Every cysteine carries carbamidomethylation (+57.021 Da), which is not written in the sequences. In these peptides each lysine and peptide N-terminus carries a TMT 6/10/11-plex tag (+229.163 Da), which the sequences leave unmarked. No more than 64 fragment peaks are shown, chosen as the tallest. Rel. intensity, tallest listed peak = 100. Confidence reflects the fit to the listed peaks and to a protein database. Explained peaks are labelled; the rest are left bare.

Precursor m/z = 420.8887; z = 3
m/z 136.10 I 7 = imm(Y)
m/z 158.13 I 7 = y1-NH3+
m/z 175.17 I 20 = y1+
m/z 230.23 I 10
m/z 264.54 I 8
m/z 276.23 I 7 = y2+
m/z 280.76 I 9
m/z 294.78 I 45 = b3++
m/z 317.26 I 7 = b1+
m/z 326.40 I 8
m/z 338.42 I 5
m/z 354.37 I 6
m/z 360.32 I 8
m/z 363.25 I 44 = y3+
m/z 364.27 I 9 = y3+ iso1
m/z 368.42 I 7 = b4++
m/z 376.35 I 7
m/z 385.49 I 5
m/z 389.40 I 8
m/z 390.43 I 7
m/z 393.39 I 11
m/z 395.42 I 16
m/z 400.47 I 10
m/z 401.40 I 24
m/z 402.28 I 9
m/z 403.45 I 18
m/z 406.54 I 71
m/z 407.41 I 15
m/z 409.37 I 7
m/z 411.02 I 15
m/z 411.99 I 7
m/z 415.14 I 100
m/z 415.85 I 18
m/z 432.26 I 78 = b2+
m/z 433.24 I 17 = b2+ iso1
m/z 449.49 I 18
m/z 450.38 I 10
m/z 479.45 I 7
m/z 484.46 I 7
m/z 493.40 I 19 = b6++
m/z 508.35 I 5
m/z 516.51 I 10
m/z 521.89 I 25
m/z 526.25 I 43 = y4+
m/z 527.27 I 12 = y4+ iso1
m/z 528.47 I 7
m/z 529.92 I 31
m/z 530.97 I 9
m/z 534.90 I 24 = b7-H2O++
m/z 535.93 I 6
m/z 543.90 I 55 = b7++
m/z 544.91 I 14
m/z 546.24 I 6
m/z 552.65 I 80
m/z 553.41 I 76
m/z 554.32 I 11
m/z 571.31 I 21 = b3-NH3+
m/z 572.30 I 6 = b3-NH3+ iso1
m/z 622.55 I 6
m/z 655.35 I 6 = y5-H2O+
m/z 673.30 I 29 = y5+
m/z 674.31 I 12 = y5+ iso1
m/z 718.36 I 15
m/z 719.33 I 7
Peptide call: SDRFYSTR (99%)
Modifications: only the fixed ones
Protein match: Lysosomal-associated transmembrane protein 4A (LAPTM4A, Q15012)
Precursor neutral mass: 1259.644 Da
Residues whose order the peaks leave open: none

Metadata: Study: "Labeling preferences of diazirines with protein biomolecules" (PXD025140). Taxon: Homo sapiens. Conditions of this sample: strain: SK-N-SH; material: cells; extract: streptavidin enrichment of probe-labelled proteins, tryptic peptides; fraction: fraction 2. Proteolysis: trypsin. The peptide ions were fragmented by CID; the mass spectrometer was Orbitrap Fusion. Low-resolution MS/MS; allow 0.5 m/z on fragment masses.